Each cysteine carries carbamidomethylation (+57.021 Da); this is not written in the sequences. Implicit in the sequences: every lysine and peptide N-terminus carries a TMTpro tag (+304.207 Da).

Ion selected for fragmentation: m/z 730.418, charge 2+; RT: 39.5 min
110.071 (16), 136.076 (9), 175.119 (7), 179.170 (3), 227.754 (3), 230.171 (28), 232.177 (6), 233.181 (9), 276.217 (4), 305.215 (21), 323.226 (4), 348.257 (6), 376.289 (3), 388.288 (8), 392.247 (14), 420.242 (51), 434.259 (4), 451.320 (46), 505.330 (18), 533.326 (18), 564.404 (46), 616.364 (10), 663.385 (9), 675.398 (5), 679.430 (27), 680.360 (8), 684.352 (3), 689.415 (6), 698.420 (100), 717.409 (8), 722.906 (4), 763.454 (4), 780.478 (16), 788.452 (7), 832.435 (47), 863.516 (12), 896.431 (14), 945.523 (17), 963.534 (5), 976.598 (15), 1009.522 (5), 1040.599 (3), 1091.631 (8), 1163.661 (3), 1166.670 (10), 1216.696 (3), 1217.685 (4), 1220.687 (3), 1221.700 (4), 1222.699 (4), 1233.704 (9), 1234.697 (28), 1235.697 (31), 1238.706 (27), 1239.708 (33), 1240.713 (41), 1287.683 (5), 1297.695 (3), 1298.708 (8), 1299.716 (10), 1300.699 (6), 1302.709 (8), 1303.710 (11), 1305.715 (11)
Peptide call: DLM(ox)TDLK (confidence 0.99)
Chemical formula: C51[13C]14H112N10[15N]4O20S
Share of listed intensity explained: 54%
Backbone bonds with an ion: 6 of 6
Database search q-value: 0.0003
Organism: Homo sapiens
Stretches of unproven order: none
Fragment matches:
m/z 305.215: whole tag
m/z 392.247: a1
m/z 420.242: b1
m/z 451.320: y1
m/z 505.330: a2
m/z 533.326: b2
m/z 564.404: y2
m/z 616.364: b3-CH4SO
m/z 679.430: y3
m/z 680.360: b3
m/z 698.420: prec-CH4SO 2+
m/z 717.409: b4-CH4SO
m/z 763.454: y4-NH3
m/z 780.478: y4
m/z 832.435: b5-CH4SO
m/z 863.516: y5-CH4SO
m/z 896.431: b5
m/z 945.523: b6-CH4SO
m/z 976.598: y6-CH4SO
m/z 1009.522: b6
m/z 1040.599: y6

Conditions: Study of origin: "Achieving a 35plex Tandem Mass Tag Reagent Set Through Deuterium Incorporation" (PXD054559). This sample is of Homo sapiens origin. Sample details: material: cells. Cleavage enzyme: trypsin. The data were collected using HCD fragmentation.